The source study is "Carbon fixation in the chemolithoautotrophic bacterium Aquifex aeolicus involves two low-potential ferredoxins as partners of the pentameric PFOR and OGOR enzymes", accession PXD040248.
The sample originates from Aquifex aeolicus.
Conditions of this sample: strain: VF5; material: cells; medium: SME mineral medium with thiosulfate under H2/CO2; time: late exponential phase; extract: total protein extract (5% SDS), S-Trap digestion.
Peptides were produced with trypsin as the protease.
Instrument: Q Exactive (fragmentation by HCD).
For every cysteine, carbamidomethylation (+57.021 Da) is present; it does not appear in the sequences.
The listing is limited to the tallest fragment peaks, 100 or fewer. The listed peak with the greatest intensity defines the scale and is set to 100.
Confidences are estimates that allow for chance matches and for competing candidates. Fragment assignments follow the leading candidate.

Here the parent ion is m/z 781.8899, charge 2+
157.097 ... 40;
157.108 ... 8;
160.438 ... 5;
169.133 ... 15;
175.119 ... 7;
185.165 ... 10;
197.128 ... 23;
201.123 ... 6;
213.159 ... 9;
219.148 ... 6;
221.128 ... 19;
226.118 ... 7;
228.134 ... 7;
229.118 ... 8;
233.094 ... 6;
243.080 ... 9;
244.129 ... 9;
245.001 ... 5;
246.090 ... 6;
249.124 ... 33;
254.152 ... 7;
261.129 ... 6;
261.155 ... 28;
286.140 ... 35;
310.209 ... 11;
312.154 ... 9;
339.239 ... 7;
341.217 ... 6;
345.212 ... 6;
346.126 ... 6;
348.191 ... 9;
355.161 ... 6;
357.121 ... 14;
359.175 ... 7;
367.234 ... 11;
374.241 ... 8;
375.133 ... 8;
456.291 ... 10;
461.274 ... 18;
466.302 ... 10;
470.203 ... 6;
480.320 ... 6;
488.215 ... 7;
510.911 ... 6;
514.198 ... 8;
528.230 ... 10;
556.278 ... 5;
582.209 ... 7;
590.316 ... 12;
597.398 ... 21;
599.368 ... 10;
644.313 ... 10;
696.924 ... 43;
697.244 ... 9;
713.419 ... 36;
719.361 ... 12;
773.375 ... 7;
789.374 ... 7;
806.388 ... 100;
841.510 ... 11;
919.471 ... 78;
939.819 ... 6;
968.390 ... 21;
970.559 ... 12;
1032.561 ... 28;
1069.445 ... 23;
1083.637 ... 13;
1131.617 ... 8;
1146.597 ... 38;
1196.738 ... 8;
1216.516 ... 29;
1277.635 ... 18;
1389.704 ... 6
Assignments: y2 261.155, y3 374.241, y4 461.274, y5 590.316, y6 719.361, y7 806.388, y8 919.471, y9 1032.561, y10 1146.597, y11 1277.635, b2 157.097, b3 286.140, b6 644.313, y2-17 244.129, y7-17 789.374, b5-17 514.198, prec-17^2+ 773.375, int(LS) 201.123, int(NL) 228.134, int(VE) 229.118, int(MN) 246.090, int(NLL) 341.217, int(SEE) 346.126, int(EMN-18) 357.121, int(MNL) 359.175, int(EMN) 375.133, int(EMNL) 488.215
Top candidate: GVEMNLLSEESINK [0.99]
Formula: C65H111N17O25S; Theoretical neutral mass: 1561.7658 Da; Mass error: -0.3 ppm; Intensity explained: 49%; Bonds covered: 11 of 13; Source protein: 3-oxoacyl-[acyl-carrier-protein] reductase FabG (fabG, O67610); Position in protein: 61-74; Species: Aquifex aeolicus; Peptide ends: one end was not made by the enzyme; Residues whose order the peaks leave open: G1-V2, N13-K14